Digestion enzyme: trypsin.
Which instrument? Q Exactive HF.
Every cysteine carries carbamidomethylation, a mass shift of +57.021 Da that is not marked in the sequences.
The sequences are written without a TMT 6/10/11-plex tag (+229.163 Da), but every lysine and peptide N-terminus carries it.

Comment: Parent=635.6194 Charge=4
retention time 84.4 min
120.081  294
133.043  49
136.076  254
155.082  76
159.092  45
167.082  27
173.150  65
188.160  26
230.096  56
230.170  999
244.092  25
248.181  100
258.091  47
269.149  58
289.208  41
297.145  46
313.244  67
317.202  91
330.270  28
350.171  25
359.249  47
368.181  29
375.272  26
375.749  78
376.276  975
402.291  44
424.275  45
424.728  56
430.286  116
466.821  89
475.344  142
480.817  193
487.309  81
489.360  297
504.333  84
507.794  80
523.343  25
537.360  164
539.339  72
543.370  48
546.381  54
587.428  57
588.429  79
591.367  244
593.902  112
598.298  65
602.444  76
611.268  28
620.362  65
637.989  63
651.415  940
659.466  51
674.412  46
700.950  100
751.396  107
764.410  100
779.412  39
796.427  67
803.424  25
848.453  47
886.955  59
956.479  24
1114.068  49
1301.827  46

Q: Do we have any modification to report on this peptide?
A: No, none.

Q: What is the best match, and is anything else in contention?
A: KYPLLLDVYAGPCSQK
Posterior probability: 99%

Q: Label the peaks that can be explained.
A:
133.04 → imm(C(cam))
136.08 → imm(Y)
155.08 → internal GP
230.10 → internal PC-CO
230.17 → cleaved tag
258.09 → internal PC
359.25 → y1-NH3
375.75 → b2++
376.28 → y1
424.28 → b3++
424.73 → y5++
480.82 → b4++
487.31 → y2-NH3
504.33 → y2
537.36 → b5++
587.43 → b1
591.37 → y3
593.90 → b6++
651.42 → b7++
700.95 → b8++
751.40 → y4
848.45 → y5
1301.83 → b7